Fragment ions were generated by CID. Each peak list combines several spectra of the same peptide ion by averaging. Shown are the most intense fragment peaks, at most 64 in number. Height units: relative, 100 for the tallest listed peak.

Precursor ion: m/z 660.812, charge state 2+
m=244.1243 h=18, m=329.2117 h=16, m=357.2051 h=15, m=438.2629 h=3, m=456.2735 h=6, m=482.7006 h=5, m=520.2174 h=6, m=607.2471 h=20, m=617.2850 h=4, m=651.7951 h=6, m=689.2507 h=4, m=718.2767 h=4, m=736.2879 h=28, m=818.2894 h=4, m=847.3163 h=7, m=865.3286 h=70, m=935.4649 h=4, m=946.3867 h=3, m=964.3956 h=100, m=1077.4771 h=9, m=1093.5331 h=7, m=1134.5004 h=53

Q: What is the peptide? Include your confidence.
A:
- SVGIVEESDEEK | very strong, 99%

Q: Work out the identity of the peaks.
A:
* 244.1243 = b3
* 329.2117 = a4
* 357.2051 = b4
* 438.2629 = b5-H2O
* 456.2735 = b5
* 482.7006 = y8²⁺
* 520.2174 = y4
* 607.2471 = y5
* 617.2850 = y11²⁺
* 651.7951 = p-H2O²⁺
* 718.2767 = y6-H2O
* 736.2879 = y6
* 847.3163 = y7-H2O
* 865.3286 = y7
* 946.3867 = y8-H2O
* 964.3956 = y8
* 1077.4771 = y9
* 1134.5004 = y10